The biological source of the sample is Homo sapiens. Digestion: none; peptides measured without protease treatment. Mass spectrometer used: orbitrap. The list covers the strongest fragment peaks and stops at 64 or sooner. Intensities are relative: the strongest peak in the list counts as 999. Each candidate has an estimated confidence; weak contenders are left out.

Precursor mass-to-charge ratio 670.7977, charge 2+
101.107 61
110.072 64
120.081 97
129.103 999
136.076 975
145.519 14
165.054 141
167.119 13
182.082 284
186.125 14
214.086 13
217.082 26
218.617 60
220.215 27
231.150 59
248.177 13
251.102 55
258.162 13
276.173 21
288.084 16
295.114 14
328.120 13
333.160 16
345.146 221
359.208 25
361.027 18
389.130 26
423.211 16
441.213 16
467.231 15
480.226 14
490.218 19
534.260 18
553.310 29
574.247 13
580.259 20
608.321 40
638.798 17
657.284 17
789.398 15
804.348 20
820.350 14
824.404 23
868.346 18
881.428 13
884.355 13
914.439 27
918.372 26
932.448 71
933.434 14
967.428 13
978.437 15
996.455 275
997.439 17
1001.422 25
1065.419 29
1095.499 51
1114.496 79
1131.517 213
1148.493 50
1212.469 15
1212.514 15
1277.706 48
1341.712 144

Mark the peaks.
a1+ 101.107; immonium F 120.081; immonium Y 136.076; y1+ 182.082; internal GK 186.125; internal TD 217.082; a2+ 248.177; b2-H2O+ 258.162; b2+ 276.173; internal DGD 288.084; internal FM(+15.99) 295.114; internal M(+15.99)GK 333.160; y2+ 345.146; b3-CH4SO+ 359.208; internal TDGD 389.130; b3+ 423.211; b8++ 441.213; b4+ 480.226; b9-NH3++ 490.218; b10++ 580.259; b5+ 608.321; parent-CH4SO++ 638.798; b7+ 824.404; b8+ 881.428; y8+ 918.372; b9-CH4SO+ 932.448; b9-H2O+ 978.437; b9+ 996.455; y9-CH4SO+ 1001.422; y9+ 1065.419; y10-CH4SO+ 1148.493; y10+ 1212.469

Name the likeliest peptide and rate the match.
- KFM(+15.99)GKTDGDYY, 99%

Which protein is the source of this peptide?
CWF19-like protein 2 (CWF19L2, Q2TBE0), residues 624 to 634.

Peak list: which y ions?
y1, y2, y8, y9 and y10.